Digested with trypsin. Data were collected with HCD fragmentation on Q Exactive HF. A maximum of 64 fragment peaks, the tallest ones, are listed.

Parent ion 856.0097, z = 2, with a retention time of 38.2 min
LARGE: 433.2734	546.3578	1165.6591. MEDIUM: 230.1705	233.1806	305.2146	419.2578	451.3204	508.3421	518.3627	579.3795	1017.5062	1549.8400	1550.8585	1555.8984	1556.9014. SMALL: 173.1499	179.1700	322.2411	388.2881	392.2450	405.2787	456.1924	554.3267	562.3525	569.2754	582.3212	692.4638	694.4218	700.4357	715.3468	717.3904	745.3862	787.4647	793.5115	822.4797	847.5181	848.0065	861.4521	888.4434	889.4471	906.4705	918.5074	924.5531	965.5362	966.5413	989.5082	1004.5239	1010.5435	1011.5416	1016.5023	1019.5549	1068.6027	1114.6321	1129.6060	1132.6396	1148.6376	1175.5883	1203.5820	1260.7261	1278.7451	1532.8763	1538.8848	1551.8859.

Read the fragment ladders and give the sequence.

Precursor record: m/z 856.0097 | charge 2+ | neutral mass 1710.005 Da.

y series, C-terminal end first, starting from the mass of water plus a proton (19.018):
y1 451.3204: +432.3026 = K(+304.21)
y2 579.3795: +128.0591 = Q
y3 692.4638: +113.0843 = L/I
y4 793.5115: +101.0477 = T
y5 924.5531: +131.0416 = M
y7 1068.6027: +144.0496 = possibly G + S (order not shown)
y8 1165.6591: +97.0564 = P
y9 1278.7451: +113.0860 = L/I
End of the y ladder to MH+: 432.27 = Q with the terminal +304.21

For the b series, read from the N-terminus and start from a proton (1.007):
b1 433.2734: +432.2661 = Q with the terminal +304.21
b2 546.3578: +113.0844 = L/I
b4 700.4357: +154.0779 = possibly G + P (order not shown)
b5 787.4647: +87.0290 = S
b6 918.5074: +131.0427 = M
b7 1019.5549: +101.0475 = T
b8 1132.6396: +113.0847 = L/I
Remainder from the last b ion to MH+ minus water: 560.36 = possibly K(+304.21) + Q (order not shown)

Across the two ladders, b 700.4357 to the complement of y 1068.6027: 57.02 = G

It matches [TMTpro]-QLPGSMTIQK[TMTpro], which is 1710.000 Da by calculation. The mass differences alone cannot distinguish L from I.

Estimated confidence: 99%
Assigned peaks:
mz,ion
305.21,tag ion
405.28,a1
433.27,b1
451.32,y1
518.36,a2
546.36,b2
562.35,y2-NH3
579.38,y2
692.46,y3
700.44,b4
787.46,b5
793.51,y4
918.51,b6
924.55,y5
1019.55,b7
1068.60,y7
1114.63,b8-H2O
1132.64,b8
1148.64,y8-NH3
1165.66,y8
1260.73,y9-H2O
1278.75,y9